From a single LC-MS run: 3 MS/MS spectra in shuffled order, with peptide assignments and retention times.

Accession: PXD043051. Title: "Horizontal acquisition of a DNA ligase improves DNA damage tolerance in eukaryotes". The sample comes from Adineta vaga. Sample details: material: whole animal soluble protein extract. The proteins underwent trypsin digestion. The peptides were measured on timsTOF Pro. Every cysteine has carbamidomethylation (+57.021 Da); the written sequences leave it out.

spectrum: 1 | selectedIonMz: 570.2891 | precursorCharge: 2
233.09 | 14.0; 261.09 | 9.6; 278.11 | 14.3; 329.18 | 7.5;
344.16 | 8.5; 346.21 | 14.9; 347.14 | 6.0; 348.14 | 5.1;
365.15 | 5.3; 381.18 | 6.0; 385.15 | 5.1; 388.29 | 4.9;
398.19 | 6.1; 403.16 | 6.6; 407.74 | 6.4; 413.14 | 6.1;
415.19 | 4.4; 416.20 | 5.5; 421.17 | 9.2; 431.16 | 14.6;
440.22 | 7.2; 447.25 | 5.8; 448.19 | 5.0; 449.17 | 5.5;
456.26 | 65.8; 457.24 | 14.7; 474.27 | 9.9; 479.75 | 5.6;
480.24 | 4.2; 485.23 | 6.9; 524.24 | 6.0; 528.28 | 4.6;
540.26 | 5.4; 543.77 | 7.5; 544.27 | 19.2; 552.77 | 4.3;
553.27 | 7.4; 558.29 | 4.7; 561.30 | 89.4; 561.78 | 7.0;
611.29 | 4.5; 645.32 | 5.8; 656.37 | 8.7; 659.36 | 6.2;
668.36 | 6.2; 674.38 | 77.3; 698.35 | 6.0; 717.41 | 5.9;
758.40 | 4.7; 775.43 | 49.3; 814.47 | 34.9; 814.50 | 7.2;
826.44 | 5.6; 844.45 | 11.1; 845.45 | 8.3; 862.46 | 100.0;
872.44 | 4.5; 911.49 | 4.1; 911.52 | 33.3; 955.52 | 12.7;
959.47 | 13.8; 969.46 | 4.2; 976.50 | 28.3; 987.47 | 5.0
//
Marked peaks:
y3 +QAK	346.21
y4 +Q	474.27
y5 +S	561.30
y6 +I	674.38
y7 +T	775.43
y8 +S	862.46
y9 +N	976.50
b2 +YN	278.11
b3 +S	365.15
y3-NH3	329.18
y4-NH3	457.24
y5-NH3	544.27
y6-H2O	656.37
y7-NH3	758.40
y8-H2O	844.45
y9-NH3	959.47
y9-H2O++	479.75
y9-NH3++	480.24
b2-NH3	261.09
b3-H2O	347.14
b4-NH3	449.17
p-NH3++	561.78
int SQQA	415.19
Peptide: YNSTISQQAK - 99%
Recorded at 9.1 min

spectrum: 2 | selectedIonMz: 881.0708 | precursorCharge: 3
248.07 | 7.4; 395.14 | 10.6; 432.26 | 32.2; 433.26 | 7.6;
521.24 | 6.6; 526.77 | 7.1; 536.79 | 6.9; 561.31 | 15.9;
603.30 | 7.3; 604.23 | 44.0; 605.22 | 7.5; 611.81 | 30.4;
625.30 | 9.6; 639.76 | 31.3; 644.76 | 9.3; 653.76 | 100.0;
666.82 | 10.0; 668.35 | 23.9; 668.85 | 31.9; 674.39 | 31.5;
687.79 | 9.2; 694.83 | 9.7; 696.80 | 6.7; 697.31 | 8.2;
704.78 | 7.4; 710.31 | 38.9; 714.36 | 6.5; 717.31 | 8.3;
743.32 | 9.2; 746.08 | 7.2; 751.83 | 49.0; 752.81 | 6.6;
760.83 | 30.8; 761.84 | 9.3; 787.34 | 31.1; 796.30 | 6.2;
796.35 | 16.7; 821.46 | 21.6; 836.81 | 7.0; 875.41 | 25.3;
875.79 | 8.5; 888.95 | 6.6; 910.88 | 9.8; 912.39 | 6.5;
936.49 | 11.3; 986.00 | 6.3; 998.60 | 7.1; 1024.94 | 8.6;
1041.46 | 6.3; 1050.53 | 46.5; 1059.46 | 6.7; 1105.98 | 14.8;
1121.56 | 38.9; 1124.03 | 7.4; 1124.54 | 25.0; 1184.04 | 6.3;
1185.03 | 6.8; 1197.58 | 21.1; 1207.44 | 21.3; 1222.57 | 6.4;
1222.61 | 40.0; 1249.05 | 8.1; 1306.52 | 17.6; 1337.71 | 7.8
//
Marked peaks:
y3 +WVK	432.26
y4 +E	561.31
y5 +L	674.39
y6 +F	821.46
y7 +D	936.49
y8 +N	1050.53
y9 +A	1121.56
y10 +T	1222.61
y10++	611.81
y11++ +I	668.35
y20++	1197.58
b2 +SC	248.07
b3 +F	395.14
b10	1207.44
b10++	604.23
b11 +V	1306.52
b11++	653.76
b12++ +I	710.31
b13++ +T	760.83
b14++ +A	796.35
b16++ +ND	910.88
y10-NH3++	603.30
b11-H2O++	644.76
b13-H2O++	751.83
b14-H2O++	787.34
p-NH3+++	875.41
y11++ iso1	668.85
Peptide: SCFDYAHNPDVITANDFLEWVK - 99%
Recorded at 89.0 min

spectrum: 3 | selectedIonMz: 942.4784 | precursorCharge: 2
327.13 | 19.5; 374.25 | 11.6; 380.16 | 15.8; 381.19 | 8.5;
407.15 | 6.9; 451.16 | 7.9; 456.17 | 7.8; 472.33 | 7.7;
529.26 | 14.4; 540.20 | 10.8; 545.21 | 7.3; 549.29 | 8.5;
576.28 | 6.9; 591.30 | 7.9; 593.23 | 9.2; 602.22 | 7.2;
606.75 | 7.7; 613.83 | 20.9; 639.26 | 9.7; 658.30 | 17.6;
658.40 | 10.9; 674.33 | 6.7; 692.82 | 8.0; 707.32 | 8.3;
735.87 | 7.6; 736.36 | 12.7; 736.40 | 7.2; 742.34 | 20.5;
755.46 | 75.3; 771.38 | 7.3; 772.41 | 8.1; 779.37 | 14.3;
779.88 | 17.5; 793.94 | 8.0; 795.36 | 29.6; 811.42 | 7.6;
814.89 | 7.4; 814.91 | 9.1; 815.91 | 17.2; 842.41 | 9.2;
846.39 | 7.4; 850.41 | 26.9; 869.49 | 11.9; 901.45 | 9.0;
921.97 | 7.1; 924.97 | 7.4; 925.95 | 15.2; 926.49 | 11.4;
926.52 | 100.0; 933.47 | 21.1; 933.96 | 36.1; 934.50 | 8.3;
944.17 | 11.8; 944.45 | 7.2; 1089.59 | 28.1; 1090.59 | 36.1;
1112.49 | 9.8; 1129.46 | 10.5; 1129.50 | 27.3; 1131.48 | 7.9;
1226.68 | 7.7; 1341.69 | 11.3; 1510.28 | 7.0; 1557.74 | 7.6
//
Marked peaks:
y4	472.33
y5 +W	658.40
y6 +P	755.46
y7 +N	869.49
y8 +G	926.52
y9 +Y	1089.59
y10++ +H	613.83
y12++ +DE	735.87
y13 +S	1557.74
y13++	779.37
y14++ +A	814.89
y15++ +A	850.41
b6	529.26
b7 +E	658.30
b8 +H	795.36
b11 +YGN	1129.50
b14++ +PWA	742.34
p-H2O++	933.47
p-NH3++	933.96
y9 iso1	1090.59
Peptide: AIAASDEHYGNPWALLR - 99%
Recorded at 64.0 min